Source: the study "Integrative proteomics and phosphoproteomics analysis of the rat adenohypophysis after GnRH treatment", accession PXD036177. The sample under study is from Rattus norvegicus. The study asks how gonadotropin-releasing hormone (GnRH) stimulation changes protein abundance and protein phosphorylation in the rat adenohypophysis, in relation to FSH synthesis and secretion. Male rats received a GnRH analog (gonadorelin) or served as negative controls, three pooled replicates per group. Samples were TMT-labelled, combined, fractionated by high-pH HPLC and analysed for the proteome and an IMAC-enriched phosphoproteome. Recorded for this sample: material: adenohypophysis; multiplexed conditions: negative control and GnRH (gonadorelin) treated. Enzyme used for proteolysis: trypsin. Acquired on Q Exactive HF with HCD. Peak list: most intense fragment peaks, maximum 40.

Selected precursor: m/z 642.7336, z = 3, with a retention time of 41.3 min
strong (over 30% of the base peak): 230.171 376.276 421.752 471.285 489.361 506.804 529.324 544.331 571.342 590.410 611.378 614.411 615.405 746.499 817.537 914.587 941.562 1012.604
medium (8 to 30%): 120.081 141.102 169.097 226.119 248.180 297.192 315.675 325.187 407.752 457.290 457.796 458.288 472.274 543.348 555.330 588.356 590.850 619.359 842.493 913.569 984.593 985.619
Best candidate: [+229.1629]-REDLVVAPAGVTLK[+229.1629] (near certain, 99%)
Modifications: a TMT 6/10/11-plex tag on the N-terminus and a TMT 6/10/11-plex tag on K14; Calculated mass: 1925.1715 Da; Matched intensity: 68%; Bonds covered: 10 of 13; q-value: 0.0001; Protein match: Inosine-5'-monophosphate dehydrogenase 2 (Impdh2, E9PU28); Position in protein: 182-195; Protein's organism: Rattus norvegicus; Neutral mass: 1925.179 Da; Order not fixed by the main ion series: R1-D3, L4-V5
Fragment ions: [(141.102, "AP-CO internal"), (169.097, "AP internal"), (226.119, "PAG internal"), (230.171, "tag ion"), (315.675, "b3^2+"), (325.187, "PAGV internal"), (376.276, "y1"), (421.752, "b5^2+"), (457.796, "y7^2+"), (471.285, "b6^2+"), (489.361, "y2"), (506.804, "b7^2+"), (555.330, "b8^2+"), (590.410, "y3"), (590.850, "b9^2+"), (619.359, "b10^2+"), (746.499, "y5"), (817.537, "y6"), (842.493, "b5"), (913.569, "a6"), (914.587, "y7"), (941.562, "b6"), (985.619, "y8"), (1012.604, "b7")]